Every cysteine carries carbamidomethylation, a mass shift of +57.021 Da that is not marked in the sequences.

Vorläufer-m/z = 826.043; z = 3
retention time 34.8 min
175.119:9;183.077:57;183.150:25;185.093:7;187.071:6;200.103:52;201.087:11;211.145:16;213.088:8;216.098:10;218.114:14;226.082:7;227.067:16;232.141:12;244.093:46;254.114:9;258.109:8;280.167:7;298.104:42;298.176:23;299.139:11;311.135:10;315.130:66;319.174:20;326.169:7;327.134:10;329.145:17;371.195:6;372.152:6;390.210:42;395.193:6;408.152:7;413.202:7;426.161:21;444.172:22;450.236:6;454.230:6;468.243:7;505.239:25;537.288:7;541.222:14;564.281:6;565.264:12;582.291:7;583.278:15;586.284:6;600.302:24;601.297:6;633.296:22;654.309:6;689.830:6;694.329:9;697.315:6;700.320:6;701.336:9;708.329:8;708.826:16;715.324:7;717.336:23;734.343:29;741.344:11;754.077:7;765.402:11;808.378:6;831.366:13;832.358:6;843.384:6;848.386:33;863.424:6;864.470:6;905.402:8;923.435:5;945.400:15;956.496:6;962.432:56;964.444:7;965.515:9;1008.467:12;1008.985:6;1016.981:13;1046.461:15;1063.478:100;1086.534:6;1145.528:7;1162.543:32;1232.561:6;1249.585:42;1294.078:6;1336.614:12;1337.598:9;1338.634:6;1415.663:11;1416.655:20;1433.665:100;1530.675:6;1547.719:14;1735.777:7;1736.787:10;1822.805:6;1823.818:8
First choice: [+42.0106]-SAQDPLSSTNPSSVTNNTQDASGR
Est. probability: 99%
Bonds covered: 21 of 23
Fragment assignments: 175.119 -> y1; 232.141 -> y2; 319.174 -> y3; 390.210 -> y4; 505.239 -> y5; 633.296 -> y6; 734.343 -> y7; 848.386 -> y8; 962.432 -> y9; 1063.478 -> y10; 1162.543 -> y11; 1249.585 -> y12; 1336.614 -> y13; 1433.665 -> y14; 717.336 -> y14 2+; 1547.719 -> y15; 1735.777 -> y17; 1822.805 -> y18; 1016.981 -> y20 2+; 201.087 -> b2; 329.145 -> b3; 444.172 -> b4; 541.222 -> b5; 654.309 -> b6; 741.344 -> b7; 831.366 -> y8-NH3; 945.400 -> y9-NH3; 1046.461 -> y10-NH3; 1145.528 -> y11-NH3; 1232.561 -> y12-NH3; 1415.663 -> y14-H2O; 1416.655 -> y14-NH3; 708.329 -> y14-H2O 2+; 708.826 -> y14-NH3 2+; 1530.675 -> y15-NH3; 1008.467 -> y20-NH3 2+; 183.077 -> b2-H2O; 311.135 -> b3-H2O; 426.161 -> b4-H2O; 183.150 -> int(PL-CO); 185.093 -> int(PS); 187.071 -> int(DA); 200.103 -> int(AQ); 211.145 -> int(PL); 213.088 -> int(DP); 216.098 -> int(TN); 244.093 -> int(QD); 280.167 -> int(PLS-H2O); 298.176 -> int(PLS); 315.130 -> int(AQD); 326.169 -> int(DPL); 371.195 -> int(PSSV); 413.202 -> int(DPLS); 454.230 -> int(QDPL); 586.284 -> int(PSSVTN); 600.302 -> int(PLSSTN); 1736.787 -> y17 isotope; 1823.818 -> y18 isotope

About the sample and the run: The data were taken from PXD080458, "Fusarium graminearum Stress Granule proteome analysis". Sample: Fusarium graminearum. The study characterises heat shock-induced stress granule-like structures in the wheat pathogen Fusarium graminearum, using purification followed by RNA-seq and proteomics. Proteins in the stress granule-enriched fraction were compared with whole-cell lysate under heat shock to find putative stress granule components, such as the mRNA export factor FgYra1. The sample: extract: stress granule-enriched fraction. Digestion was done with trypsin. Acquisition instrument: Q Exactive.